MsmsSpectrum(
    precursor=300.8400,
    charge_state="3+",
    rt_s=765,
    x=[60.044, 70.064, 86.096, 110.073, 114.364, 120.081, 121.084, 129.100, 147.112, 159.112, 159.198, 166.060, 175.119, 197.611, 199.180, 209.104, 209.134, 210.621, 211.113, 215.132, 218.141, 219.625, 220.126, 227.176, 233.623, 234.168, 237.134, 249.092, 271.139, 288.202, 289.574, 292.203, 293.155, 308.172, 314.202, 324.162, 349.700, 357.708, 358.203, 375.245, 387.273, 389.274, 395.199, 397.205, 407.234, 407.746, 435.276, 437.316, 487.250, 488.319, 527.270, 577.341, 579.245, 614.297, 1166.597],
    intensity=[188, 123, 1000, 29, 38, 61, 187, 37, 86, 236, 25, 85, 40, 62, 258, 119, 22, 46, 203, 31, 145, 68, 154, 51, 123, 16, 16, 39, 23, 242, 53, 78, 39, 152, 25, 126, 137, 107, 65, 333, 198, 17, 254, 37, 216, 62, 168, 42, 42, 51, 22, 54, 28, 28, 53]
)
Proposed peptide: SVHAAFIR
Conf.: 0.99
Mods: none; Chemical formula: C41H65N13O10; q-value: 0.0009; Residues the ladder does not order: none
Fragment ions: 60.044 a1 | 86.096 Imm-L/I | 110.073 Imm-H | 120.081 Imm-F | 159.112 a2 | 175.119 y1 | 209.104 internal-HA | 218.141 y3^2+ | 233.623 b5^2+ | 237.134 internal-VH | 288.202 y2 | 308.172 internal-VHA | 324.162 b3 | 357.708 y6^2+ | 395.199 b4 | 407.234 y7^2+ | 435.276 y3 | 577.341 y5

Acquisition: Proteins were proteolysed with trypsin. These are CID spectra.